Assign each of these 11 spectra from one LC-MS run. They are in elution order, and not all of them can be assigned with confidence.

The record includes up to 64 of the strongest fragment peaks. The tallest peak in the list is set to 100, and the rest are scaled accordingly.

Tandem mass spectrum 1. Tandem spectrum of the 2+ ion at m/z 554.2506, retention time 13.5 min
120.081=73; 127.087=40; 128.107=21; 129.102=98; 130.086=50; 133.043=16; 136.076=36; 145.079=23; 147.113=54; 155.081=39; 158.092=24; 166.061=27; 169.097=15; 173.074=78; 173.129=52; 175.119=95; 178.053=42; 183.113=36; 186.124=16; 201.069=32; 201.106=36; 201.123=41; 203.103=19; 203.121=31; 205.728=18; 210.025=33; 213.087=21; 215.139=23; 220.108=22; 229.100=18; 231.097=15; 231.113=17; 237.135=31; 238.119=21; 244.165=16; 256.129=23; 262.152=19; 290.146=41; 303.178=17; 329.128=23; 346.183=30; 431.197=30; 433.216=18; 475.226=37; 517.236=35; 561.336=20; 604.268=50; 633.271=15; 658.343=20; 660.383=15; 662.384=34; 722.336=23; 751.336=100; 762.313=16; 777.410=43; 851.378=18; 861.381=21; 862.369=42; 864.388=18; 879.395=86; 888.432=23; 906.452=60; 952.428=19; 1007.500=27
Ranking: unassigned

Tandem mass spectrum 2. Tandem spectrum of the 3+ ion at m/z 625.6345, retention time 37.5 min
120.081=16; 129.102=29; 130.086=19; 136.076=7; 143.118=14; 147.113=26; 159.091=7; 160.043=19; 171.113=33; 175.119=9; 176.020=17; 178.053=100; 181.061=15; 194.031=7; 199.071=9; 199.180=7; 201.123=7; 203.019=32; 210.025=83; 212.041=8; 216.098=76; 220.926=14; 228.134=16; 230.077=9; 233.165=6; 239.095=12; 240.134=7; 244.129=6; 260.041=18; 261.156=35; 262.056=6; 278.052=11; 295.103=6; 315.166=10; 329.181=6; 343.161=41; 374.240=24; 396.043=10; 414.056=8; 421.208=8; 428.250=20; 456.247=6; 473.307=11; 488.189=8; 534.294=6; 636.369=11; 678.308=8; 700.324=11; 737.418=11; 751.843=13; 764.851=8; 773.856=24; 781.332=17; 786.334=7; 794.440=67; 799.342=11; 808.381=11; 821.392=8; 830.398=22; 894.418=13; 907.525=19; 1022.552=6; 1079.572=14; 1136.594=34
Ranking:
1. SQIFSTASDNQPTVTIK with a potassium ion in place of a proton (+37.956 Da) (unlocalised) (confidence 0.40)
2. something unlisted (confidence 0.60)
What each peak is: {"147.113": "y1", "700.324": "y13^2+", "773.856": "y14^2+", "830.398": "y15^2+", "894.418": "y16^2+", "216.098": "b2", "329.181": "b3", "129.102": "y1-H2O", "130.086": "y1-NH3", "764.851": "y14-H2O^2+", "821.392": "y15-H2O^2+", "199.071": "b2-NH3", "120.081": "imm F"}

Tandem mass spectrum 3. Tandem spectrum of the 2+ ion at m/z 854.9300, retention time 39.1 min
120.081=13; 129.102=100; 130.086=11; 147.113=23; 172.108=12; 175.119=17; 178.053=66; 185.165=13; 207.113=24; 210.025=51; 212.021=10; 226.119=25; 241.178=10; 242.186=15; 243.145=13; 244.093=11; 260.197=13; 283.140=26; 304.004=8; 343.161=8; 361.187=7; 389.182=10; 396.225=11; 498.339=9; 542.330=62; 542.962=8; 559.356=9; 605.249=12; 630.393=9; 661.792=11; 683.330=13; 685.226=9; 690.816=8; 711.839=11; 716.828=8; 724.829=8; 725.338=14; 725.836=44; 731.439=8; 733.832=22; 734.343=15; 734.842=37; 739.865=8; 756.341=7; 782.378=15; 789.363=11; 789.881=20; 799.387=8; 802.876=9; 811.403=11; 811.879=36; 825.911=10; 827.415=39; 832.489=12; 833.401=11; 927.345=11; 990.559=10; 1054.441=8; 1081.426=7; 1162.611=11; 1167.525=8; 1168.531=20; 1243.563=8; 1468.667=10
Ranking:
1. LKPQYLEELPGQLK and an iron(III) ion in place of three protons (+52.911 Da), position not fixed by the fragments (confidence 0.40)
2. something unlisted (confidence 0.60)
What each peak is: {"147.113": "y1", "260.197": "y2", "542.330": "y5", "734.343": "y12^2+", "242.186": "b2", "1054.441": "b8", "1167.525": "b9", "725.338": "b12^2+", "129.102": "y1-H2O", "130.086": "y1-NH3", "283.140": "int PGQ", "389.182": "int PQY", "396.225": "int LPGQ"}

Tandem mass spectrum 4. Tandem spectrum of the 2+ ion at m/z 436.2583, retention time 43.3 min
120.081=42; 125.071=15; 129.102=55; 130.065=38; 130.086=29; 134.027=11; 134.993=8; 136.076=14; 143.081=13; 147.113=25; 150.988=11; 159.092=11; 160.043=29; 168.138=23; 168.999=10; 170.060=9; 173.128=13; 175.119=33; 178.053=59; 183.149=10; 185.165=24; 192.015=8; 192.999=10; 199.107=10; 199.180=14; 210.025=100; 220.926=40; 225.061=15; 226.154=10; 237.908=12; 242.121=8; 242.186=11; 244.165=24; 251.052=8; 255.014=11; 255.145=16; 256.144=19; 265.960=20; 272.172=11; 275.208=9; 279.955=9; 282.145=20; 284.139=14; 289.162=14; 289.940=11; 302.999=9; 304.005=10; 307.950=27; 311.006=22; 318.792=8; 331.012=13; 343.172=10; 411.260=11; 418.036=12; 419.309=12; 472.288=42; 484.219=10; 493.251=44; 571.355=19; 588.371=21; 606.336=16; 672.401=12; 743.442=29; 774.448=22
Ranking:
1. PWAELKK (confidence 0.85)
2. something unlisted (confidence 0.15)
Formula: C42H66N10O10; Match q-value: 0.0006; From protein: NACHT, LRR and PYD domains-containing protein 9 (NLRP9, Q7RTR0)
What each peak is: {"147.113": "y1", "275.208": "y2", "588.371": "y5", "774.448": "y6", "284.139": "b2", "484.219": "b4", "129.102": "y1-H2O", "130.086": "y1-NH3", "256.144": "a2", "159.092": "imm W"}

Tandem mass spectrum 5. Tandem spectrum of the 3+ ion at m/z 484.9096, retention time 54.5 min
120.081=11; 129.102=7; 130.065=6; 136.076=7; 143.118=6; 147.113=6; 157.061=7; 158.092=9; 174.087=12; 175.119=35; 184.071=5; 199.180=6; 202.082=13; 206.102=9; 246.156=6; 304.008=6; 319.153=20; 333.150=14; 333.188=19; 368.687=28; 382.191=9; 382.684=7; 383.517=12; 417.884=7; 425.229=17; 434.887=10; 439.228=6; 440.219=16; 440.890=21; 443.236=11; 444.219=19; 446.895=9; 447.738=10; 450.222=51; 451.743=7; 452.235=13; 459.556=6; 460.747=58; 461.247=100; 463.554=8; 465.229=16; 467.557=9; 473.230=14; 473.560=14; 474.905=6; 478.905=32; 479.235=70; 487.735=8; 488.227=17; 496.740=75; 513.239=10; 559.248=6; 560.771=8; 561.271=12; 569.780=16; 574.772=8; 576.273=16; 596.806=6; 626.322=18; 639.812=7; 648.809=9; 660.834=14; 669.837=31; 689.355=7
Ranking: no confident match

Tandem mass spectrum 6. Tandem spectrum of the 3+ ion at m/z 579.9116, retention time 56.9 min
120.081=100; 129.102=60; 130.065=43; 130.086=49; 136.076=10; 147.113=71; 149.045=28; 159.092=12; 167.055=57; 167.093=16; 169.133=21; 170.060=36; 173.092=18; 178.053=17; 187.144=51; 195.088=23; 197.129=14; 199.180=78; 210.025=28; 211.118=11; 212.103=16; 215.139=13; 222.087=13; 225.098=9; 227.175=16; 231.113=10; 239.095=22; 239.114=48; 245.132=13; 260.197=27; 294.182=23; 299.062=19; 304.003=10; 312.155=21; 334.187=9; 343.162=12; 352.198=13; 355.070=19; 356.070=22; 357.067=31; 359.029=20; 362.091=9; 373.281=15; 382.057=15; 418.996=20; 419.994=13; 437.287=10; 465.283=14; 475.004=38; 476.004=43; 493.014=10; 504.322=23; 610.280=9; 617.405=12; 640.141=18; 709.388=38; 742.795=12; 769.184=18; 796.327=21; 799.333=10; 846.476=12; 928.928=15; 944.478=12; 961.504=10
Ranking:
1. AEQEEEFISNTLFK plus an iron(III) ion in place of three protons (+52.911 Da), site not determined (confidence 0.40)
2. something unlisted (confidence 0.60)
What each peak is: {"147.113": "y1", "294.182": "y2", "709.388": "y6", "382.057": "b3", "640.141": "b5", "769.184": "b6", "129.102": "y1-H2O", "130.086": "y1-NH3", "120.081": "imm F"}

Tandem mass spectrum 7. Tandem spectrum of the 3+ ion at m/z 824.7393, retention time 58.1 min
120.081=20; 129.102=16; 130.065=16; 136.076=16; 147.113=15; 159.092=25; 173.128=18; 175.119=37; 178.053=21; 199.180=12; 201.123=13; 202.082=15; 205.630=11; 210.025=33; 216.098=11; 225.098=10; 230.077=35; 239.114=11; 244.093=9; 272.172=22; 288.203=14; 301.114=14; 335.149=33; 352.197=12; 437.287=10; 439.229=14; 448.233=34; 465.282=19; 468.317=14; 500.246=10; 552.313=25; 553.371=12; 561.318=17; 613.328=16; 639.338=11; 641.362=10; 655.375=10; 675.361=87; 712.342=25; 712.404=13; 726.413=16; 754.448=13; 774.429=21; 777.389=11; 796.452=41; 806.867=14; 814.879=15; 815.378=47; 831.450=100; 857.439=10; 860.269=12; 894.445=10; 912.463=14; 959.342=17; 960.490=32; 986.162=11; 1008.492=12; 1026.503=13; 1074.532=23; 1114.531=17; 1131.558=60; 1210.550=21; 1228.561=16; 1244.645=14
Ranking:
1. SLTHLC[Carbamidomethyl]LSNN[Deamidated]SLGNEGVNLLC[Carbamidomethyl]R (confidence 0.95)
Formula: C101H170N32O36S2; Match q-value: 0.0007; From protein: NACHT, LRR and PYD domains-containing protein 5 (NLRP5, P59047)
What each peak is: {"175.119": "y1", "335.149": "y2", "448.233": "y3", "561.318": "y4", "675.361": "y5", "774.429": "y6", "831.450": "y7", "960.490": "y8", "1074.532": "y9", "1131.558": "y10", "1244.645": "y11", "201.123": "b2", "439.229": "b4", "552.313": "b5", "712.342": "b6", "912.463": "b8", "1026.503": "b9", "1228.561": "b11", "1114.531": "y10-NH3", "815.378": "y15-H2O^2+", "894.445": "b8-H2O", "1008.492": "b9-H2O", "1210.550": "b11-H2O", "173.128": "a2", "202.082": "int SN", "216.098": "int NE-CO", "230.077": "int NN[Deamidated]", "239.114": "int TH", "244.093": "int NE", "301.114": "int GNE", "352.197": "int LTH", "465.282": "int LTHL"}

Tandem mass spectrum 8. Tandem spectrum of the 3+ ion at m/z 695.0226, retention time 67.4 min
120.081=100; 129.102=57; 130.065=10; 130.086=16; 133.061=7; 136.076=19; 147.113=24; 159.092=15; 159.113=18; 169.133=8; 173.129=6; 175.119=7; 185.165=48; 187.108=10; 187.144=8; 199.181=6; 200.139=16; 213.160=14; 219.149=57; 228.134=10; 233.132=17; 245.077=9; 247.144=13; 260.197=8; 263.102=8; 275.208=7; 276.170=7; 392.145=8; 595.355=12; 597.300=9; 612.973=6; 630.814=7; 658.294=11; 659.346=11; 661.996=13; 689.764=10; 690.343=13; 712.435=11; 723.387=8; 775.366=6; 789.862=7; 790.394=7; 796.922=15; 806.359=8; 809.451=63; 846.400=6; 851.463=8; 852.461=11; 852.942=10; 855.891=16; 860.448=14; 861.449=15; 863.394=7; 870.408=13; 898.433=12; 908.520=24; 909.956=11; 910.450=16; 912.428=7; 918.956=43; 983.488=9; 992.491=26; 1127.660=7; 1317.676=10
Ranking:
1. VFDEFKPLVEEPQNLIK, carrying a potassium ion in place of a proton (+37.956 Da) at an undetermined site (confidence 0.90)
From protein: Albumin (ALB, P02768)
What each peak is: {"147.113": "y1", "260.197": "y2", "187.144": "y3^2+", "712.435": "y6", "1317.676": "y11", "659.346": "y11^2+", "723.387": "y12^2+", "796.922": "y13^2+", "861.449": "y14^2+", "918.956": "y15^2+", "612.973": "y15^3+", "992.491": "y16^2+", "661.996": "y16^3+", "247.144": "b2", "855.891": "b14^2+", "912.428": "b15^2+", "129.102": "y1-H2O", "130.086": "y1-NH3", "852.942": "y14-NH3^2+", "909.956": "y15-H2O^2+", "910.450": "y15-NH3^2+", "983.488": "y16-H2O^2+", "846.400": "b7-NH3", "789.862": "b13-H2O^2+", "219.149": "a2", "185.165": "int LV-CO", "200.139": "int NL-CO", "213.160": "int LV", "228.134": "int NL", "245.077": "int DE", "263.102": "int FD", "276.170": "int FK", "392.145": "int FDE", "120.081": "imm F"}

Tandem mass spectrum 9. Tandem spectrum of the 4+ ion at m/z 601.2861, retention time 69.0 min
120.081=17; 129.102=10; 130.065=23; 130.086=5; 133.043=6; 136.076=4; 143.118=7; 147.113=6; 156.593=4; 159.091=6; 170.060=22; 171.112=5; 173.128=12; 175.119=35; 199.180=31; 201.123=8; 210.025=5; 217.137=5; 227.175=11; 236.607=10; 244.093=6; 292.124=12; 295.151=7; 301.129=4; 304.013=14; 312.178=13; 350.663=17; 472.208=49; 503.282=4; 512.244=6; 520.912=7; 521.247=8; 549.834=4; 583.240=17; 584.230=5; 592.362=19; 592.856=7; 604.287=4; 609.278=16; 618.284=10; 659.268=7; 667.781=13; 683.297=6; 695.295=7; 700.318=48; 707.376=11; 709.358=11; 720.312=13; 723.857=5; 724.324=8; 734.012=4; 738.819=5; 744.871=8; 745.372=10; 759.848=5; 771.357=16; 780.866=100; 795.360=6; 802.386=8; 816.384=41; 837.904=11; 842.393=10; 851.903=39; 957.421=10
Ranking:
1. LLQDEFPGIPSPLDAAVEC[Carbamidomethyl]HR and a potassium ion in place of a proton (+37.956 Da), position not fixed by the fragments (confidence 0.90)
From protein: Hemopexin (HPX, P02790)
What each peak is: {"175.119": "y1", "312.178": "y2", "156.593": "y2^2+", "472.208": "y3", "236.607": "y3^2+", "301.129": "y4^2+", "700.318": "y5", "350.663": "y5^2+", "771.357": "y6", "842.393": "y7", "957.421": "y8", "683.297": "y18^3+", "227.175": "b2", "295.151": "y2-NH3", "583.240": "y4-H2O", "584.230": "y4-NH3", "292.124": "y4-H2O^2+", "723.857": "y13-H2O^2+", "199.180": "a2", "120.081": "imm F", "133.043": "imm C(cam)"}

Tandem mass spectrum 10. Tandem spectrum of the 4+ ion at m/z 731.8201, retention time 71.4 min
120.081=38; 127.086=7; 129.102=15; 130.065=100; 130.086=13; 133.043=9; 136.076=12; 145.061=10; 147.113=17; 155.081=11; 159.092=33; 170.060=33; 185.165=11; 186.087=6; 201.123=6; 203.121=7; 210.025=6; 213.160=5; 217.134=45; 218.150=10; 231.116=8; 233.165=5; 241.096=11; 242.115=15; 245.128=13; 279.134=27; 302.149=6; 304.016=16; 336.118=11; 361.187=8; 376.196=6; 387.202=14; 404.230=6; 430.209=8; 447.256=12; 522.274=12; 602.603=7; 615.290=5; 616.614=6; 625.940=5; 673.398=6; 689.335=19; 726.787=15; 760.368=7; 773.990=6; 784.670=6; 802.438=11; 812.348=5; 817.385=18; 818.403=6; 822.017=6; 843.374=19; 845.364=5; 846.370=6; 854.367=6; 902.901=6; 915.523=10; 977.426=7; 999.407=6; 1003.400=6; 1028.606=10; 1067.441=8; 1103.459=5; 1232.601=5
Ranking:
1. SGPFGQVFRPDNFIFGQC[Carbamidomethyl]GAGNNWAK + an iron(III) ion in place of three protons (+52.911 Da) (site open) (confidence 0.40)
2. something unlisted (confidence 0.60)
What each peak is: {"147.113": "y1", "218.150": "y2", "404.230": "y3", "689.335": "y6", "760.368": "y7", "817.385": "y8", "977.426": "y9", "145.061": "b2", "242.115": "b3", "129.102": "y1-H2O", "130.086": "y1-NH3", "201.123": "y2-NH3", "387.202": "y3-NH3", "615.290": "y5-NH3", "186.087": "int GAG", "302.149": "int GPF", "430.209": "int PFGQ", "522.274": "int NFIF", "120.081": "imm F", "133.043": "imm C(cam)", "159.092": "imm W"}

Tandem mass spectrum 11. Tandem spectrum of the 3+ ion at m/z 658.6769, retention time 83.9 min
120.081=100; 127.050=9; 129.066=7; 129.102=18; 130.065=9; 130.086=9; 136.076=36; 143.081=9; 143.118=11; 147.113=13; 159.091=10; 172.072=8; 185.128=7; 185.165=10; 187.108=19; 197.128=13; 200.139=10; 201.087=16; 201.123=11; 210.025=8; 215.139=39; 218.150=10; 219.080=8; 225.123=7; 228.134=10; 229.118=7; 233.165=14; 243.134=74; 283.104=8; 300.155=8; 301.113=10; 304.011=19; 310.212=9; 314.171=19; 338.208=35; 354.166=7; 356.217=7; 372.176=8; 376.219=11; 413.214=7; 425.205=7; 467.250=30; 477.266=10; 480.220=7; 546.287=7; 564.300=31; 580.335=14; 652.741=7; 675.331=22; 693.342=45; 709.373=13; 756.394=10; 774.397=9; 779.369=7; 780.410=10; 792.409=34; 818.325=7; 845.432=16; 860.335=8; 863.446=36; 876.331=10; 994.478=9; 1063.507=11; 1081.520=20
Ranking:
1. ELLELE[Dehydrated]ALSMAVESTGTAK (confidence 0.55)
2. ELLE[Dehydrated]LEALSMAVESTGTAK (confidence 0.20)
3. ELLELEALS[Dehydrated]MAVESTGTAK (confidence 0.05)
4. something unlisted (confidence 0.20)
The doubt is over which residue is modified.
From protein: Major vault protein (MVP, Q14764)
What each peak is (first sequence): {"147.113": "y1", "218.150": "y2", "376.219": "y4", "477.266": "y5", "564.300": "y6", "693.342": "y7", "792.409": "y8", "863.446": "y9", "994.478": "y10", "1081.520": "y11", "243.134": "b2", "356.217": "b3", "709.373": "b6", "780.410": "b7", "129.102": "y1-H2O", "130.086": "y1-NH3", "200.139": "y2-H2O", "201.123": "y2-NH3", "546.287": "y6-H2O", "675.331": "y7-H2O", "774.397": "y8-H2O", "845.432": "y9-H2O", "1063.507": "y11-H2O", "225.123": "b2-H2O", "338.208": "b3-H2O", "467.250": "b4-H2O", "580.335": "b5-H2O", "215.139": "a2", "185.128": "int AL", "219.080": "int SM", "229.118": "int VE", "300.155": "int AVE", "354.166": "int ELE[Dehydrated]", "425.205": "int ELE[Dehydrated]A"}

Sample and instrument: The sample derives from Homo sapiens. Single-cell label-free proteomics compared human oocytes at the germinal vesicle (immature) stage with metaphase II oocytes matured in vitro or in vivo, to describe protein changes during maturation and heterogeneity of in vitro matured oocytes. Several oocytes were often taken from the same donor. Single oocytes lysed in RapiGest, reduced with DTT, alkylated with iodoacetamide, digested with trypsin, desalted on StageTips; label-free LC-MS/MS on a Q Exactive HF. Experimental condition: material: oocyte (single cell); time: metaphase II; treatment: in vivo maturation. Protein digestion was performed with trypsin. MS/MS on Q Exactive HF, fragmentation by HCD.